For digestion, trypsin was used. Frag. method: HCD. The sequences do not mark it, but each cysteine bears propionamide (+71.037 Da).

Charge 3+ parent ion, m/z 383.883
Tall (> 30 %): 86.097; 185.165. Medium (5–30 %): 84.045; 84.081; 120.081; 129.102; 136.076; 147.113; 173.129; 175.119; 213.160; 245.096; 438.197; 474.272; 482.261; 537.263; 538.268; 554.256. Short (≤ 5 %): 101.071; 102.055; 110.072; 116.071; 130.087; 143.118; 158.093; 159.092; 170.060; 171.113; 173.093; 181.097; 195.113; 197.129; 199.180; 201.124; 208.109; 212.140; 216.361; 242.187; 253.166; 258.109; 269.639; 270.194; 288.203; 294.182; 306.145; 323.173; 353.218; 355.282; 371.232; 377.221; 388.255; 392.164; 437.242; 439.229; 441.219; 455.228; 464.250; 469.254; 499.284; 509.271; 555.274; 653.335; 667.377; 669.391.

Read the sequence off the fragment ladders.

At charge 3+, a precursor m/z of 383.883 gives a neutral mass of 1148.627 Da.

y series read C-terminus first; origin at water plus a proton (19.018):
y1 147.113: +128.095 = K
y2 294.182: +147.069 = F
y3 441.219: +147.037 = M(+15.99)
y4 538.268: +97.049 = P
Last y -> MH+ (whole peptide): 611.37 = a gap that this step does not resolve

Here is the b series, read from the N-terminus and starting from a proton (1.007):
b2 242.187: +241.180 = a gap that fits K + L/I (order open)
b3 371.232: +129.045 = E
b4 499.284: +128.052 = Q

Joining the ladders at b 499.284 and y 538.268: 113.09 = L/I

Combined: <241.180>EQLPM(+15.99)FK. These steps give only the mass of each gap. Any L could be I.

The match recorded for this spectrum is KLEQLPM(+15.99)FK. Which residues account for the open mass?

241.180 Da is KL, whose residues add up to 241.179.
Calculated mass 1148.626 Da; observed 1148.627 Da.

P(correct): 0.99
Peak labels: 147.113 is y_1+, 294.182 is y_2+, 441.219 is y_3+, 538.268 is y_4+, 269.639 is y_4++, 242.187 is b_2+, 371.232 is b_3+, 499.284 is b_4+, 129.102 is y_1-H2O+, 130.087 is y_1-NH3+, 377.221 is y_3-CH4SO+, 474.272 is y_4-CH4SO+, 353.218 is b_3-H2O+, 482.261 is b_4-NH3+, 392.164 is int(PM(+15.99)F), 84.045 is immonium E-H2O, 84.081 is immonium K-NH3, 86.097 is immonium L/I, 101.071 is immonium Q, 102.055 is immonium E, 120.081 is immonium F